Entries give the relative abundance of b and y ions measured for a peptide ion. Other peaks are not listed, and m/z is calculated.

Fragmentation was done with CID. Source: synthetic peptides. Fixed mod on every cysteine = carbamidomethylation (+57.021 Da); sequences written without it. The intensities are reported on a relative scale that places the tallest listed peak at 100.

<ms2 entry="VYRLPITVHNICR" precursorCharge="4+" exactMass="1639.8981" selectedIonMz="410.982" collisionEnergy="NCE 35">
<peak_mz>175.119 210.124 224.620 263.139 266.666 266.806 281.642 300.489 315.192 335.150 338.183 350.171 360.550 370.534 371.734 398.565 399.706 419.240 422.258 448.234 450.229 460.263 471.792 489.603 506.771 514.617 532.324 540.322 555.298 562.277 597.343 629.377 653.885 699.336 742.461 798.404 843.509 899.452 942.577 1109.588</peak_mz>
<ab>1 1 1 1 3 3 1 1 24 2 1 8 3 9 11 2 5 2 1 2 36 29 1 1 12 100 5 1 15 3 1 1 1 2 1 1 1 1 1 1</ab>
<ion>"y_1" "b_3++" "y_3++" "b_2" "b_4++" "y_6+++" "y_4++" "y_7+++" "b_5++" "y_2" "y_8+++" "y_5++" "b_9+++" "y_9+++" "b_6++" "b_10+++" "y_6++" "b_3" "b_7++" "y_3" "y_7++" "y_11+++" "b_8++" "b_12+++" "y_8++" "y_12+++" "b_4" "b_9++" "y_9++" "y_4" "b_10++" "b_5" "b_11++" "y_5" "b_6" "y_6" "b_7" "y_7" "b_8" "y_9"</ion>
</ms2>

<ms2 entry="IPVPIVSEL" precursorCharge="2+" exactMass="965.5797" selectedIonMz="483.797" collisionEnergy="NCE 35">
<peak_mz>211.144 261.145 310.213 348.177 447.245 520.349 560.329 619.418 657.382 706.450 756.450 835.492 853.503</peak_mz>
<ab>5 8 24 41 39 58 1 71 36 17 1 100 4</ab>
<ion>"b_2" "y_2" "b_3" "y_3" "y_4" "b_5" "y_5" "b_6" "y_6" "b_7" "y_7" "b_8" "y_8"</ion>
</ms2>

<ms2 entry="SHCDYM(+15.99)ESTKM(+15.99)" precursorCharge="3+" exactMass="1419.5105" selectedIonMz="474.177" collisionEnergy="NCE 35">
<peak_mz>166.053 193.068 198.102 225.098 241.618 294.148 306.139 332.113 379.657 385.129 395.196 405.631 461.188 482.228 500.156 513.668 518.702 564.192 598.717 611.271 628.240 663.219 758.306 810.255 921.369 939.297 1026.329 1127.377</peak_mz>
<ab>5 1 1 3 1 5 3 4 31 1 17 100 41 26 20 18 1 2 3 60 17 31 3 6 1 1 1 3</ab>
<ion>"y_1" "b_3++" "y_3++" "b_2" "y_4++" "y_2" "y_5++" "b_5++" "y_6++" "b_3" "y_3" "b_6++" "y_7++" "y_4" "b_4" "b_8++" "y_8++" "b_9++" "y_9++" "y_5" "b_10++" "b_5" "y_6" "b_6" "y_7" "b_7" "b_8" "b_9"</ion>
</ms2>

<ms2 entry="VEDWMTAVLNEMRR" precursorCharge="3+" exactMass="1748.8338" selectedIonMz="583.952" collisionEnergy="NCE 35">
<peak_mz>175.119 229.118 296.155 331.220 344.145 353.177 409.719 459.253 462.261 494.771 530.225 545.295 591.303 610.816 661.265 703.855 761.369 762.313 788.368 825.890 833.350 917.499 932.418 988.536 1045.502 1288.588</peak_mz>
<ab>1 6 1 1 2 1 1 1 1 2 2 5 1 10 1 12 100 16 1 21 1 1 1 1 1 1</ab>
<ion>"y_1" "b_2" "y_4++" "y_2" "b_3" "y_5++" "y_6++" "y_7++" "y_3" "y_8++" "b_4" "y_9++" "y_4" "y_10++" "b_5" "y_11++" "y_12++" "b_6" "b_13++" "y_13++" "b_7" "y_7" "b_8" "y_8" "b_9" "b_11"</ion>
</ms2>

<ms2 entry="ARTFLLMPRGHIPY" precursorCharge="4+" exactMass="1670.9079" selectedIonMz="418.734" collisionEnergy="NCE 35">
<peak_mz>165.100 182.081 228.146 238.634 248.138 265.142 279.134 280.489 293.653 295.176 324.169 329.193 351.719 361.864 371.703 381.887 392.218 399.558 420.230 427.573 448.581 465.268 465.765 476.262 482.264 485.750 497.619 529.277 534.298 542.292 572.326 586.298 589.346 598.834 640.856 672.368 697.398 702.430 833.470 839.452</peak_mz>
<ab>1 2 1 1 1 1 10 1 1 29 2 2 12 20 1 1 1 11 1 1 1 2 2 21 1 41 1 3 1 100 1 1 12 16 2 1 1 4 1 1</ab>
<ion>"b_3++" "y_1" "b_2" "b_4++" "y_6+++" "y_4++" "y_2" "y_7+++" "y_5++" "b_5++" "y_8+++" "b_3" "b_6++" "y_9+++" "y_6++" "b_10+++" "y_3" "y_10+++" "y_7++" "b_11+++" "y_11+++" "b_12+++" "b_8++" "b_4" "y_12+++" "y_8++" "b_13+++" "y_4" "y_13+++" "y_9++" "b_10++" "y_5" "b_5" "y_10++" "b_11++" "y_11++" "b_12++" "b_6" "b_7" "y_7"</ion>
</ms2>

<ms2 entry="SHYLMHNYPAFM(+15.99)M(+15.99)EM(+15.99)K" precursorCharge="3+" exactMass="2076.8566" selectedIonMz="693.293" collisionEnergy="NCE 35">
<peak_mz>212.099 225.098 251.126 294.148 316.647 359.134 385.176 388.162 423.191 432.669 442.198 468.187 501.246 516.714 523.729 570.226 572.256 598.245 607.774 632.286 655.267 717.262 723.796 754.826 769.345 789.316 828.344 845.858 864.330 883.388 892.865 927.390 935.367 966.383 1032.420 1046.451 1143.504 1195.483 1214.541 1309.526 1361.609 1508.645 1577.625</peak_mz>
<ab>1 17 1 3 1 1 3 11 1 2 55 1 8 67 96 5 13 8 25 6 4 7 6 5 7 8 2 20 17 8 7 100 12 9 77 33 1 5 1 1 1 1 1</ab>
<ion>"y_3++" "b_2" "b_4++" "y_2" "b_5++" "y_5++" "b_6++" "b_3" "y_3" "y_6++" "b_7++" "y_7++" "b_4" "y_8++" "b_8++" "y_4" "b_9++" "y_9++" "b_10++" "b_5" "y_10++" "y_5" "y_11++" "b_12++" "b_6" "y_12++" "b_13++" "y_13++" "y_6" "b_7" "b_14++" "y_14++" "y_7" "b_15++" "y_8" "b_8" "b_9" "y_9" "b_10" "y_10" "b_11" "b_12" "y_12"</ion>
</ms2>